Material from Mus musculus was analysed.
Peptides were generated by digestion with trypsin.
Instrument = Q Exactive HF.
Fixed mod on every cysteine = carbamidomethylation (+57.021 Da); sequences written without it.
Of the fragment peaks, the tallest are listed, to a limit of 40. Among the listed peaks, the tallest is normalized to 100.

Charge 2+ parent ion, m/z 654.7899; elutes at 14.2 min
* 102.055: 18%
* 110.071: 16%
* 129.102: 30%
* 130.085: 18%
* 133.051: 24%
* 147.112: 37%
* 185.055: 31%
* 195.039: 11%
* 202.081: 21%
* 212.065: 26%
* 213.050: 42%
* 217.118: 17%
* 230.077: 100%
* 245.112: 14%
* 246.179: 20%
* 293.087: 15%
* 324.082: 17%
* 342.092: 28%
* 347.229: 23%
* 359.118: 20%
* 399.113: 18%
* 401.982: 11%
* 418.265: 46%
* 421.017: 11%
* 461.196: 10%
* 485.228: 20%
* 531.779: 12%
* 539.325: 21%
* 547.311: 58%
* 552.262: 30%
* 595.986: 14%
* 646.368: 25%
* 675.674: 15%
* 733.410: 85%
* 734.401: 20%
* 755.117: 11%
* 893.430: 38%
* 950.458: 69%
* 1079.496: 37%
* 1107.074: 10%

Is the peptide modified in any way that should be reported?
No, none to report.

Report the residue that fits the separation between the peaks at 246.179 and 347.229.
Gap: 101.050 | Match: threonine (T) | Residue mass: 101.048

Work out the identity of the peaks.
ion	m/z
y1	147.112
y2	246.179
y3	347.229
y4	418.265
y5	547.311
y6	646.368
y7	733.410
y8	893.430
y9	950.458
y10	1079.496
b2	230.077
b3	359.118
y1-H2O	129.102
y1-NH3	130.085
b2-H2O	212.065
b2-NH3	213.050
b3-NH3	342.092
b4-NH3	399.113
a2	202.081
E immonium	102.055

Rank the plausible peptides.
1. DNEGCSVEATVK (confidence 99%)